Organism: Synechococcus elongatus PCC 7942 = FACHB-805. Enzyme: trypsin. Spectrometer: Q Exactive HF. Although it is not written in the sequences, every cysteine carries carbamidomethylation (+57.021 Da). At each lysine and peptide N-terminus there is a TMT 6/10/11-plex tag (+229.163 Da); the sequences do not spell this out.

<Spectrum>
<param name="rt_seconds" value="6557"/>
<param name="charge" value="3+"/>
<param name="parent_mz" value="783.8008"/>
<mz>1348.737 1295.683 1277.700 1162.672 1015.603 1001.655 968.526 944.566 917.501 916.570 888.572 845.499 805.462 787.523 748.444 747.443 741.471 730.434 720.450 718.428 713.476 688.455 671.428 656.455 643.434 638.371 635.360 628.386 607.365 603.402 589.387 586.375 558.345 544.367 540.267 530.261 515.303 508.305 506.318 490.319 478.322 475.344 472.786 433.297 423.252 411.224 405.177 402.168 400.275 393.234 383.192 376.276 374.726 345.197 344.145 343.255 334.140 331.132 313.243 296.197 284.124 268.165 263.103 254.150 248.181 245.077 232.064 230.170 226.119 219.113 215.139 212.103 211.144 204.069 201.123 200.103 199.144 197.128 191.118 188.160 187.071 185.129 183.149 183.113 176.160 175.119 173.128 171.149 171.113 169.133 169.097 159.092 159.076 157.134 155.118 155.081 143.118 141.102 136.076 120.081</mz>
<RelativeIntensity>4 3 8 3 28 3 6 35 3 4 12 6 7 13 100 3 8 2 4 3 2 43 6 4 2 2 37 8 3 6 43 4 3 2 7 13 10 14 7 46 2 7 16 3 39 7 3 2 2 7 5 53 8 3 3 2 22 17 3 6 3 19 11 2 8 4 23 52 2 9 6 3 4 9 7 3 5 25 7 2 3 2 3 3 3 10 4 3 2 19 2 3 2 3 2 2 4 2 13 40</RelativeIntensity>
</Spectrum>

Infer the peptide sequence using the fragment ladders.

Given a precursor m/z of 783.8008 and a charge of 3+, the neutral mass equals 2348.381 Da.

y series read C-terminus first; origin at water plus a proton (19.018):
y1 376.276: +357.258 = K(+229.16)
y2 490.319: +114.043 = N
y3 589.387: +99.068 = V
y4 688.455: +99.068 = V
y5 787.523: +99.068 = V
y6 888.572: +101.049 = T
y7 1001.655: +113.083 = L/I
Final y -> MH+: 1347.73 = residues not identified by this step

b ions: N-terminus first, starting mass one proton (1.007):
b1 393.234: +392.227 = Y with the terminal +229.16
b2 506.318: +113.084 = L/I
b3 635.360: +129.042 = E
b4 748.444: +113.084 = L/I
b5 845.499: +97.055 = P
b6 944.566: +99.067 = V
b7 1015.603: +71.037 = A
b8 1162.672: +147.069 = F
b9 1277.700: +115.028 = D
b10 1348.737: +71.037 = A

Result: YIELPVAFDALTVVVNK, 2348.376 Da (calculated). The mass differences alone cannot distinguish L from I.

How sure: confident, 99%
Fragment ions: 748.44 b4, 376.28 y1, 230.17 whole tag, 490.32 y2, 589.39 y3, 688.46 y4, 120.08 immonium F, 635.36 b3, 944.57 b6, 1015.60 b7, 197.13 int PV, 334.14 int AFD, 169.13 int PV-CO, 268.17 int PVA, 136.08 immonium Y, 787.52 y5, 530.26 int PVAFD, 888.57 y6, 263.10 int FD, 219.11 int AF, 1277.70 b9, 201.12 int TV, 191.12 int AF-CO, 506.32 b2, 393.23 b1, 215.14 int LT, 845.50 b5, 671.43 y4-NH3, 199.14 int VV, 1348.74 b10, 173.13 int TV-CO, 211.14 int LP, 916.57 a6, 720.45 a4, 143.12 int VA-CO, 157.13 int AL-CO, 183.15 int LP-CO, 187.07 int DA, 171.15 int VV-CO, 1162.67 b8, 607.37 a3, 405.18 int AFDA, 183.11 int TV-H2O, 1001.66 y7, 159.08 int DA-CO, 478.32 a2, 171.11 int VA, 185.13 int AL, 730.43 b4-H2O